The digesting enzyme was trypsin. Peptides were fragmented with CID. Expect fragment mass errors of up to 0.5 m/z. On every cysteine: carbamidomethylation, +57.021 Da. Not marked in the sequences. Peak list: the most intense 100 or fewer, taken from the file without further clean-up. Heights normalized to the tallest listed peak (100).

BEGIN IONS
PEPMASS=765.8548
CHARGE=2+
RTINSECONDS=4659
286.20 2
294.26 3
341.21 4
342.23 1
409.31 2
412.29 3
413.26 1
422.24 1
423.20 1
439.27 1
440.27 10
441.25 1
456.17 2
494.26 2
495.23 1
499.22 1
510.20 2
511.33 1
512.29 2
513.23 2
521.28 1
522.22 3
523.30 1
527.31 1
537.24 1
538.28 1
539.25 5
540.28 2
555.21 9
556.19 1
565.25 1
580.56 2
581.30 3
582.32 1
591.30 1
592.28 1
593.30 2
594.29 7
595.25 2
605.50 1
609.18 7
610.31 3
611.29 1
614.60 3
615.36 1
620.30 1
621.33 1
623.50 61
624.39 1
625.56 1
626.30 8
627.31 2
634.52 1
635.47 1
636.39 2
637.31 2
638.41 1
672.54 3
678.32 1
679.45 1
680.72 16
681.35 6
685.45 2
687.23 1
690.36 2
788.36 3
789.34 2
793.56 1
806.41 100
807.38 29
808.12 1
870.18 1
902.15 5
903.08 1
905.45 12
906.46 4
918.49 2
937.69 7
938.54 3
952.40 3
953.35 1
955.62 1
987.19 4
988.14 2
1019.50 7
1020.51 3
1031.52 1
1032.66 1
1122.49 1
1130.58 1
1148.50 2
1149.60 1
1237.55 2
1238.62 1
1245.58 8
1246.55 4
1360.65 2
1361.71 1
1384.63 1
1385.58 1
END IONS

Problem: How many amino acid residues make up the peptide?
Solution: 14 residues in total.

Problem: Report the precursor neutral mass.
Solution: 1529.695 Da, obtained as 2 × (m/z − 1.00728).

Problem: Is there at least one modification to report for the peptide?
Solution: No, nothing to report.

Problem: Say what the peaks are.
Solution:
y2: 294.26
b5: 512.29
y5: 594.29
y5 M+1: 595.25
b6-NH3: 609.18
b6-NH3 M+1: 610.31
y11²⁺: 623.50
b6: 626.30
b6 M+1: 627.31
y12²⁺: 680.72
y7-H2O: 788.36
y7: 806.41
y7 M+1: 807.38
y8: 905.45
y8 M+1: 906.46
y9: 1019.50
y9 M+1: 1020.51
b12: 1237.55
b12 M+1: 1238.62
y11: 1245.58
y11 M+1: 1246.55
y12: 1360.65
y12 M+1: 1361.71

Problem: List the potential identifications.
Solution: VADPENVPDGQDFK (prob. 99%)

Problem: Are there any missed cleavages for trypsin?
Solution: None.